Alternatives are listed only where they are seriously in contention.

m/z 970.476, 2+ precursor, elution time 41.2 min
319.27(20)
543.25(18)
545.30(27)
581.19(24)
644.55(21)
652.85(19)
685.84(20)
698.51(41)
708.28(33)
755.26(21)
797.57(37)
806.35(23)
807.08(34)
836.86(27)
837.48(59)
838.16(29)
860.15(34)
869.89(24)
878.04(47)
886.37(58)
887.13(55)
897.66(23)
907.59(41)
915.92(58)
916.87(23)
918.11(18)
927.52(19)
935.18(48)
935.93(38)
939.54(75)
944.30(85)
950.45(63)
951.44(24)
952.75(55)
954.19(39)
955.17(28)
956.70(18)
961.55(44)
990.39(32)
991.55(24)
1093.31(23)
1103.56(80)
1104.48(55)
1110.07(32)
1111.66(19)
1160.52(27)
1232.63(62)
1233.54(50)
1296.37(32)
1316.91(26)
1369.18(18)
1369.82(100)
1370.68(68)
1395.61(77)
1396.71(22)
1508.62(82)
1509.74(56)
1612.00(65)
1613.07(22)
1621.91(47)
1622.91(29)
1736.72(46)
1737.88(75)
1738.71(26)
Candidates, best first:
  APC[Carbamidomethyl]EIHEIC[Carbamidomethyl]WVILDGK [99%]
Mods: carbamidomethylation on C3 and carbamidomethylation on C9
Elemental formula: C86H134N22O25S2
Theoretical neutral mass: 1938.9332 Da
Explained intensity: 57%
Bonds covered: 13 of 15
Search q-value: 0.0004
Protein: RNA-binding protein involved in heterochromatin assembly dri1 (dri1, O13801)
Species: Schizosaccharomyces pombe
Fragment annotation: 319.27 y3; 543.25 a5; 545.30 y5; 644.55 y6; 685.84 y11²⁺; 698.51 b11²⁺; 708.28 b6; 806.35 y13²⁺; 837.48 b7; 886.37 y14²⁺; 897.66 b15²⁺; 935.18 y15²⁺; 950.45 b8; 951.44 b8 isotope; 961.55 parent-H2O²⁺; 990.39 y8; 991.55 y8 isotope; 1103.56 y9; 1104.48 y9 isotope; 1232.63 y10; 1233.54 y10 isotope; 1296.37 b10; 1369.82 y11; 1370.68 y11 isotope; 1395.61 b11; 1396.71 b11 isotope; 1508.62 b12; 1509.74 b12 isotope; 1612.00 y13; 1613.07 y13 isotope; 1621.91 b13; 1622.91 b13 isotope; 1736.72 b14

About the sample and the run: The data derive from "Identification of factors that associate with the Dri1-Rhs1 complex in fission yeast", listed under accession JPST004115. Biological source: Schizosaccharomyces pombe. Experimental condition: treatment: Dri1-Rhs1 complex pull-down. The digestion used trypsin. Tandem mass spectra were obtained on LTQ Orbitrap. Low-resolution MS/MS; allow 0.5 m/z on fragment masses.